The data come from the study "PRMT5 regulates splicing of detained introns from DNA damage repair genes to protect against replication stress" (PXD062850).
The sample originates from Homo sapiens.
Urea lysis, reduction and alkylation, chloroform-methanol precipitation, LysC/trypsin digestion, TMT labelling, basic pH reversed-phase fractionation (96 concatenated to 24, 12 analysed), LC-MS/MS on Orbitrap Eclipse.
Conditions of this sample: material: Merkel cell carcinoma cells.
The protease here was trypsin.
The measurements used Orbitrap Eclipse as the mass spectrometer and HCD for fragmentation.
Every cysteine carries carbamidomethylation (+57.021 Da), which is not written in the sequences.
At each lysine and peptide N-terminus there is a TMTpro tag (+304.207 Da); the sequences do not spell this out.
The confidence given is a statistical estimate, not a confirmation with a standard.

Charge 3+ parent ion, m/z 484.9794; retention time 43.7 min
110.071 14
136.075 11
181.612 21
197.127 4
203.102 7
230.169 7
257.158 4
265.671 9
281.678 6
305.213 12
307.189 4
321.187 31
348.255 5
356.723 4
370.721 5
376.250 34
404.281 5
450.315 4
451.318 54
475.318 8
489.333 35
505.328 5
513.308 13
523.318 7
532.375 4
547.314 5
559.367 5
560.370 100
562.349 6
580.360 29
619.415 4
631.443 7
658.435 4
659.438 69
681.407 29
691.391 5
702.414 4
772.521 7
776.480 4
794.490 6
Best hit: ALAVLTEK (confidence 99%)
Mods: only the fixed ones
Formula: C54[13C]14H119N11[15N]4O18
Precursor mass error: -3.1 ppm
Bonds covered: 7 of 7
Source protein: GRIP and coiled-coil domain-containing protein 1 (GCC1, Q96CN9)
Location: 592-599
Organism: Homo sapiens
Observed mass: 1451.916 Da
Order taken from the database: none
Fragment assignments: y2-H2O++ (281.678), intact tag (305.213), a1 (348.255), b1 (376.250), y1 (451.318), b2 (489.333), a3 (532.375), b3 (560.370), y2-H2O (562.349), y2 (580.360), a4 (631.443), b4 (659.438), y3 (681.407), b5 (772.521), y4-H2O (776.480), y4 (794.490)